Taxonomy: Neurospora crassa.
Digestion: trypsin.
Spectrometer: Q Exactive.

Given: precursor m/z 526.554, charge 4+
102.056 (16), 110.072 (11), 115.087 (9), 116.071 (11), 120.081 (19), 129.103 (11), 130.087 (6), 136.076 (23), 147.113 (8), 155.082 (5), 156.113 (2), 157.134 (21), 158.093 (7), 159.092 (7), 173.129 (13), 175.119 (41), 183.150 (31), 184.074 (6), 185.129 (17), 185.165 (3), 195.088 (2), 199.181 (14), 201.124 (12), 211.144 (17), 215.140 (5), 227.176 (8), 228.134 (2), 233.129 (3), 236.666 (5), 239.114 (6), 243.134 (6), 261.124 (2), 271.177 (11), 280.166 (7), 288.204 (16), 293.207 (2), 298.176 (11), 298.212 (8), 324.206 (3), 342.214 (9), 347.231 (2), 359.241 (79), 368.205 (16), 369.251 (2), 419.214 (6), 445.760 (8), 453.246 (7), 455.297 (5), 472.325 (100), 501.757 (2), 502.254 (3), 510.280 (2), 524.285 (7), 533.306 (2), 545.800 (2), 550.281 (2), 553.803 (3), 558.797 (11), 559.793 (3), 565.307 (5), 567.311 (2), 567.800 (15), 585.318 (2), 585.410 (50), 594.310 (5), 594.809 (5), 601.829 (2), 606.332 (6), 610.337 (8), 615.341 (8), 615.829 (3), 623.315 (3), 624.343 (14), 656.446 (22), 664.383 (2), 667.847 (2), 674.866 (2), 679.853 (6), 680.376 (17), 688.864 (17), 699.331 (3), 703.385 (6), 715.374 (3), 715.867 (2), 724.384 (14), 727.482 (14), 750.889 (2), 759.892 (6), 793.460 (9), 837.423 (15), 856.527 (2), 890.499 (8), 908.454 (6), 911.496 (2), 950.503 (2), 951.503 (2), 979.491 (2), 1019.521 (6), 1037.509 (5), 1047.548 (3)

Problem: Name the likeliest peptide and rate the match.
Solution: NPRPKEDPLSLEAALIAIR
Confidence: firm, 99%

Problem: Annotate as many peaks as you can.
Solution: imm(E) 102.056 | internal-AL-CO 157.134 | y1-NH3 158.093 | internal-LS-CO 173.129 | y1 175.119 | internal-PL-CO 183.150 | internal-AL 185.129 | internal-LI-CO 199.181 | internal-LS 201.124 | internal-PL 211.144 | internal-LE-CO 215.140 | internal-LI 227.176 | b4++ 233.129 | y4++ 236.666 | internal-LE 243.134 | y2-NH3 271.177 | internal-PLS-H2O 280.166 | y2 288.204 | y5++ 293.207 | internal-PLS 298.176 | internal-ALI 298.212 | y3-NH3 342.214 | y3 359.241 | b3 368.205 | internal-AALI 369.251 | b7++ 419.214 | y4-NH3 455.297 | y4 472.325 | b9++ 524.285 | b10-H2O++ 558.797 | b10++ 567.800 | y5 585.410 | b11-H2O++ 615.341 | b11-NH3++ 615.829 | b11++ 624.343 | y6 656.446 | b12-H2O++ 679.853 | b12++ 688.864 | b13-H2O++ 715.374 | b13-NH3++ 715.867 | b13++ 724.384 | y7 727.482 | b14-H2O++ 750.889 | b7 837.423 | y8 856.527

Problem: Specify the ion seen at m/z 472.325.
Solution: mz=472.325; ion=y4; description=the last 4 residues (IAIR), charge 1+

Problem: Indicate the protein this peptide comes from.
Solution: Ubiquitin-conjugating enzyme E2 (NCU10477, A7UWM6), residues 116 to 134.

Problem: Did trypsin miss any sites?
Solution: 1 (after K5).

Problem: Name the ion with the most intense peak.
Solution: At m/z 472.325 the ion is y4, which denotes the last 4 residues (IAIR), charge 1+.